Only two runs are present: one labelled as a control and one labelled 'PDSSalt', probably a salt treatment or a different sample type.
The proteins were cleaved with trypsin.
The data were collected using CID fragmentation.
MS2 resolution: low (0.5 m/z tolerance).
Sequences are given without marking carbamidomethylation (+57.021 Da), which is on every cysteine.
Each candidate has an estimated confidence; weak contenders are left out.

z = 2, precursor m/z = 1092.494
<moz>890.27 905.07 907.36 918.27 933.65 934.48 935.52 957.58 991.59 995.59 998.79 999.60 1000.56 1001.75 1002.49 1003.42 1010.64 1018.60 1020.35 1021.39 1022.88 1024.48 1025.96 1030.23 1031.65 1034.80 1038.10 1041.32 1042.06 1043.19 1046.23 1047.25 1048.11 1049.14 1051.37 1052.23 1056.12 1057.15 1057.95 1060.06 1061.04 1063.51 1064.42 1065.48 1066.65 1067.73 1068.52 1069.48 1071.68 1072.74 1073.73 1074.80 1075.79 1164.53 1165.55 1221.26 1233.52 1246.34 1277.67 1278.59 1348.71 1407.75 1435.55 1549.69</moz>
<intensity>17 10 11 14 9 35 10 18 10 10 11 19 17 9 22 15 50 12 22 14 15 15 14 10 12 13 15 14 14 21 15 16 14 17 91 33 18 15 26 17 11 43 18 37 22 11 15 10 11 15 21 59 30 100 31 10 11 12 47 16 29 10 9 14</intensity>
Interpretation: GDFADENSAITESDIEETLK
P(correct): 0.90
PTMs: none
Chemical formula: C91H142N22O40
Calculated monoisotopic mass: 2182.9754 Da
Explained intensity: 32%
Neutral mass: 2182.973 Da
Fragment annotation: 1164.53 y10, 1277.67 y11, 1063.51 y9, 934.48 y8, 1165.55 y10 iso1, 1348.71 y12, 1020.35 b10, 1064.42 y9 iso1, 890.27 b9-NH3, 1278.59 y11 iso1, 1021.39 b10 iso1, 1549.69 y14, 907.36 b9, 1233.52 b12-NH3, 935.52 y8 iso1, 1435.55 b14-NH3